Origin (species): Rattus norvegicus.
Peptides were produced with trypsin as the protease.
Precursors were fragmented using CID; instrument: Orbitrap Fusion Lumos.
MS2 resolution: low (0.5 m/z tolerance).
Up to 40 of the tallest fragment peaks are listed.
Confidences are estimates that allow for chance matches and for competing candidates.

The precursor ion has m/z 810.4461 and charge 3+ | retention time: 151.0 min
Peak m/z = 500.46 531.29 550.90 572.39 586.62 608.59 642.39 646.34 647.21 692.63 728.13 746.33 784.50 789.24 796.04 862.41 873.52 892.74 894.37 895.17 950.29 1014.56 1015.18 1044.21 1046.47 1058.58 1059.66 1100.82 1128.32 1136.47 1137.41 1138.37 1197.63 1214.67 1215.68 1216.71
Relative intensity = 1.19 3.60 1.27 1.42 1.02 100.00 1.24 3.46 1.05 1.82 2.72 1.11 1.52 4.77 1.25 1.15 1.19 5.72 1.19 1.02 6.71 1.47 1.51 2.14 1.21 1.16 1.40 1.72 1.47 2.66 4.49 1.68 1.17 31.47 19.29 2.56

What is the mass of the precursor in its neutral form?
Result 2428.316 Da; calc: (m/z − 1.00728) × 3.

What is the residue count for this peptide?
It contains 18 residues.

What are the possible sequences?
[TMT6plex]-LGIEK[TMT6plex]TDPAALTDDEINR - very high, 99%

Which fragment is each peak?
531.29 is y4, 646.34 is y5, 1046.47 is y9, 1214.67 is y11, 1044.21 is y17++, 608.59 is b7++, 728.13 is b10++, 892.74 is b13++, 647.21 is y5 13C

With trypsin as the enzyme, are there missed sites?
1: after K5.

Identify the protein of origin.
C-1-tetrahydrofolate synthase, cytoplasmic (Mthfd1, P27653), residues 500 to 517; it is shared, with other genes numbering 1.

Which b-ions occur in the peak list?
b7, b10 and b13.

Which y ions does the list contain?
y4, y5, y9, y11 and y17.